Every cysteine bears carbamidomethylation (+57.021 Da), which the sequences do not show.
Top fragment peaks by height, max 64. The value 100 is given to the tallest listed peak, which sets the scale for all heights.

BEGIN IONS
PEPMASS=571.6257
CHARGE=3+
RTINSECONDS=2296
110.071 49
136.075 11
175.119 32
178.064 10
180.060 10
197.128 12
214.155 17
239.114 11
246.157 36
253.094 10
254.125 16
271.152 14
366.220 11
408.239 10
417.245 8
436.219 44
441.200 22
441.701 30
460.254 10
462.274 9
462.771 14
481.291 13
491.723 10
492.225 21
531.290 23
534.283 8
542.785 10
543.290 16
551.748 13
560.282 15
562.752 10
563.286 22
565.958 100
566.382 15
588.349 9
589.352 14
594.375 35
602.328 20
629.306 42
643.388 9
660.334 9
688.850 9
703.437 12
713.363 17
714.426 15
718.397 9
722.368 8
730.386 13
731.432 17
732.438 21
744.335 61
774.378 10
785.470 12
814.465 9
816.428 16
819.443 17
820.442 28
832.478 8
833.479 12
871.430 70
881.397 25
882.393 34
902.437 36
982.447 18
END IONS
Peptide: NRPILHTHDAYGYR - near certain, 99%
Mods: none
Precursor error: +0.6 ppm
Explained intensity: 43%
Bond coverage: 8 of 13
Protein: Probable acyl-CoA dehydrogenase FadE8 (fadE8, I6X9J0)
Taxon: Mycobacterium tuberculosis
Precursor neutral mass: 1711.855 Da
Order not fixed by the main ion series: N1-R2, P3-I4, A10-Y13
Fragment assignments:
- 110.071: immonium H
- 136.075: immonium Y
- 175.119: y1
- 239.114: internal HT
- 253.094: internal HD
- 254.125: b2-NH3
- 271.152: b2
- 366.220: b6²⁺
- 441.200: y7²⁺
- 481.291: b4
- 491.723: y8²⁺
- 542.785: b9²⁺
- 565.958: p-NH3³⁺
- 566.382: a5
- 594.375: b5
- 629.306: y5
- 703.437: a6
- 731.432: b6
- 744.335: y6
- 814.465: b7-H2O
- 832.478: b7
- 881.397: y7
- 982.447: y8
Another precursor seems to contribute: QLGDQAAVDAR, 2+, precursor 572.29. Ions: y2 246.157, y4 460.254, y5 531.290, y6 602.328, y7 730.386, y9 902.437

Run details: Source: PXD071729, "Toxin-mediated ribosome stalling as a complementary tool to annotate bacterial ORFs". Sample: Mycobacterium tuberculosis H37Rv. Proteolysis was carried out with trypsin. Analysis was carried out on Orbitrap Eclipse.